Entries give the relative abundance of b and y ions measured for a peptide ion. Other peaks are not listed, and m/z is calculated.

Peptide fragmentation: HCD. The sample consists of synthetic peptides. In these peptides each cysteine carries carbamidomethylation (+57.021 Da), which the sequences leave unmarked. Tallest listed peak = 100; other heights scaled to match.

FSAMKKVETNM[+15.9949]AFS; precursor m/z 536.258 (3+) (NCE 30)
(106.05,93) "y1"
(235.11,51) "b2"
(253.12,50) "y2"
(306.14,22) "b3"
(396.73,3) "b7++"
(437.19,9) "b4"
(565.28,4) "b5"
(568.79,100) "b10++"
(642.31,56) "b11++"
(677.83,62) "b12++"
(693.38,3) "b6"
(751.36,8) "b13++"
(792.44,6) "b7"
(921.49,6) "b8"

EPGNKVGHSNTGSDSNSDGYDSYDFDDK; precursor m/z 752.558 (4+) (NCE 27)
(147.11,11) "y1"
(189.09,45) "y3++"
(227.10,4) "b2"
(262.14,28) "y2"
(377.17,21) "y3"
(401.67,5) "y6++"
(524.24,30) "y4"
(556.91,7) "b17+++"
(584.23,5) "y9++"
(614.26,5) "b19+++"
(639.26,58) "y5"
(690.81,8) "b14++"
(734.33,30) "b15++"
(791.35,19) "b16++"
(802.33,45) "y6"
(834.86,15) "b17++"
(889.36,63) "y7"
(892.38,17) "b18++"
(920.89,58) "b19++"
(1002.42,7) "b20++"
(1004.38,100) "y8"
(1167.45,11) "y9"
(1224.47,15) "y10"

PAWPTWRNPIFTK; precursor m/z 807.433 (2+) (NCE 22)
(147.11,20) "y1"
(169.10,23) "b2"
(248.16,43) "y2"
(355.18,76) "b3"
(395.23,53) "y3"
(605.37,21) "y5"
(610.32,30) "b10++"
(630.35,44) "y10++"
(683.86,38) "b11++"
(719.41,10) "y6"
(723.39,100) "y11++"
(734.38,49) "b12++"
(758.91,22) "y12++"
(875.51,16) "y7"
(895.46,16) "b7"
(1009.50,13) "b8"
(1061.59,12) "y8"
(1219.64,42) "b10"
(1259.69,89) "y10"
(1366.71,32) "b11"

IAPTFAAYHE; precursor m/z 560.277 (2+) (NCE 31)
(148.06,5) "y1"
(185.13,12) "b2"
(282.18,1) "b3"
(285.12,14) "y2"
(369.17,1) "y6++"
(383.23,1) "b4"
(419.69,1) "y7++"
(448.18,6) "y3"
(468.22,100) "y8++"
(503.74,5) "y9++"
(519.22,7) "y4"
(530.30,1) "b5"
(590.26,13) "y5"
(601.33,1) "b6"
(737.33,23) "y6"
(838.37,16) "y7"
(935.43,15) "y8"
(1006.46,2) "y9"

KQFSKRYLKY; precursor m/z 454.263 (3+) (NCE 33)
(182.08,100) "y1"
(257.16,6) "b2"
(310.18,31) "y2"
(310.18,31) "b5++"
(388.23,21) "b6++"
(404.23,4) "b3"
(469.76,3) "b7++"
(479.28,12) "y7++"
(526.31,62) "b8++"
(552.81,71) "y8++"
(586.32,6) "y4"
(590.35,50) "b9++"
(616.84,58) "y9++"
(742.42,9) "y5"
(870.52,6) "y6"
(957.55,24) "y7"
(1051.60,26) "b8"